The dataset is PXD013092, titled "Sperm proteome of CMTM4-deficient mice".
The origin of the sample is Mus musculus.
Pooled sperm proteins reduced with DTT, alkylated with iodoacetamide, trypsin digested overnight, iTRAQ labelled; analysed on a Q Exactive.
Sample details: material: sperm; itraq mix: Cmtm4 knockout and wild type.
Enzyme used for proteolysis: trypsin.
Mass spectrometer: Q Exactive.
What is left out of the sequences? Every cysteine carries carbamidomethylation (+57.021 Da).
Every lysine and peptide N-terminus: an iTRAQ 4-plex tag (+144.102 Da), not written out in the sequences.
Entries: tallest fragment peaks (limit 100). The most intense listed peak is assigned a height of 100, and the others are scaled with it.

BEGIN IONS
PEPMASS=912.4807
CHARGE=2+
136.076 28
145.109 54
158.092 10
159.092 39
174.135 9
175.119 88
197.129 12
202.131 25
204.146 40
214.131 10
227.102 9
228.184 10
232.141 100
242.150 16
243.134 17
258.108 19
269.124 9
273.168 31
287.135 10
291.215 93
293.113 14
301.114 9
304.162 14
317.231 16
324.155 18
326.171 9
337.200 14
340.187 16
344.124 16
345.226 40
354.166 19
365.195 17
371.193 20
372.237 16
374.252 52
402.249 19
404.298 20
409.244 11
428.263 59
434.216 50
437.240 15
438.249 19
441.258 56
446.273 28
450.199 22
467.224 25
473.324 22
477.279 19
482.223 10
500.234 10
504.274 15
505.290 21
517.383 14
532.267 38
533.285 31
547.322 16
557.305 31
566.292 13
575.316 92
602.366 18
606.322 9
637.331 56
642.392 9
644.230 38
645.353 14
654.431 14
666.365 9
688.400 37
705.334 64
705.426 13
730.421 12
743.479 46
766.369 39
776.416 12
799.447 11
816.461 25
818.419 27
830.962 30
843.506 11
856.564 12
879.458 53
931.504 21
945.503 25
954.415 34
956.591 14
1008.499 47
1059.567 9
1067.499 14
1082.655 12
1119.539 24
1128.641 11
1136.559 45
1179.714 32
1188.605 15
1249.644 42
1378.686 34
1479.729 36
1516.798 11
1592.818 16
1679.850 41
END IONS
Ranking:
- SLTELQELEAVYER (confidence 99%)
Modifications: only the fixed ones
Molecular formula: C77[13C]3H130N19[15N]O28
Calculated monoisotopic mass: 1822.9434 Da
Backbone bonds with an ion: 13 of 13
Protein: Conserved oligomeric Golgi complex subunit 4 (Cog4, Q8R1U1)
Protein positions: 35-48
Order not shown by the fragments: none
Peak identities: y_1 (175.119); y_2 (304.162); y_3 (467.224); y_4 (566.292); y_5 (637.331); y_6 (766.369); y_7 (879.458); y_8 (1008.499); y_9 (1136.559); y_10 (1249.644); y_11 (1378.686); y_12 (1479.729); y_13 (1592.818); b_1 (232.141); b_2 (345.226); b_3 (446.273); b_4 (575.316); b_5 (688.400); b_6 (816.461); b_7 (945.503); y_1-NH3 (158.092); y_2-NH3 (287.135); y_3-NH3 (450.199); y_9-NH3 (1119.539); b_3-H2O (428.263); b_4-H2O (557.305); a_1 (204.146); a_2 (317.231); a_4 (547.322); internal LQ (242.150); internal EL (243.134); internal QE (258.108); internal YE (293.113); internal ELQ (371.193); internal ELQE (500.234); Imm-Y (136.076); tag ion (145.109)